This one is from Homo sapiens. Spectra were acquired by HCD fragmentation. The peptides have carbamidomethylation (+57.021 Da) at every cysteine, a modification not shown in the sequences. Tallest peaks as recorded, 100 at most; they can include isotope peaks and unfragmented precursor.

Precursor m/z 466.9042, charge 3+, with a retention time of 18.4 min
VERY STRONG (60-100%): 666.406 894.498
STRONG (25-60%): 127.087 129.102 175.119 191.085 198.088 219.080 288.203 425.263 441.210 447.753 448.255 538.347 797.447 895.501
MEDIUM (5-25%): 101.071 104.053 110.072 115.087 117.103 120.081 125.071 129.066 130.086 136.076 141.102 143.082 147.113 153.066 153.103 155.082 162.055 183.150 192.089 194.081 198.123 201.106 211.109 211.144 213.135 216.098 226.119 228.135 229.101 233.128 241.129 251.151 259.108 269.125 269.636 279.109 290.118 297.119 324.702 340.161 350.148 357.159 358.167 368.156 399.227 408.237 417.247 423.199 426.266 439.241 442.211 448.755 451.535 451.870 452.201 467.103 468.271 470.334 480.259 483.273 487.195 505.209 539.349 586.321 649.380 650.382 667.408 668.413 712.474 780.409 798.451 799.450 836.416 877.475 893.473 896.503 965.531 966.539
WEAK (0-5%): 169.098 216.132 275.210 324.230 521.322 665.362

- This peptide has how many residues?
  Its length is 13 residues.

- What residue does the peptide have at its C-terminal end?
  Arginine, i.e. R.

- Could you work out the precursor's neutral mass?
  Subtract 1.00728 from the m/z and multiply the result by 3: 1397.691 Da.

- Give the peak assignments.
  Imm-Q 101.071 | Imm-M 104.053 | Imm-H 110.072 | int AA-CO 115.087 | int AG 129.066 | int AP-CO 141.102 | int AA 143.082 | b2-CH4SO+ 155.082 | int AP 169.098 | y1+ 175.119 | a2+ 191.085 | a2+ iso1 192.089 | int AGS-H2O 198.088 | int PM-CO 201.106 | y3++ 213.135 | int AGS 216.098 | b2+ 219.080 | b3-CH4SO+ 226.119 | int PM 229.101 | int LH 251.151 | y2+ 288.203 | b3+ 290.118 | int PMQ 357.159 | y6++ 399.227 | y3-NH3+ 408.237 | y3+ 425.263 | y3+ iso1 426.266 | y7-NH3++ 439.241 | b6-CH4SO+ 441.210 | b6-CH4SO+ iso1 442.211 | y7++ 447.753 | y7++ iso1 448.255 | y7++ iso2 448.755 | y8++ 483.273 | b6-H2O+ 487.195 | b6+ 505.209 | y4-NH3+ 521.322 | y4+ 538.347 | y4+ iso1 539.349 | y5-NH3+ 649.380 | y5-NH3+ iso1 650.382 | y5+ 666.406 | y5+ iso1 667.408 | y5+ iso2 668.413 | y6+ 797.447 | y6+ iso1 798.451 | y6+ iso2 799.450 | y7-NH3+ 877.475 | y7+ 894.498 | y7+ iso1 895.501 | y7+ iso2 896.503 | y8+ 965.531 | y8+ iso1 966.539

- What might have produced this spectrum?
  M[Oxidation]AAGSAPMQLHLR (confidence 99%)

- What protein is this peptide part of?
  Apolipoprotein M (APOM, O95445), residues 73 to 85.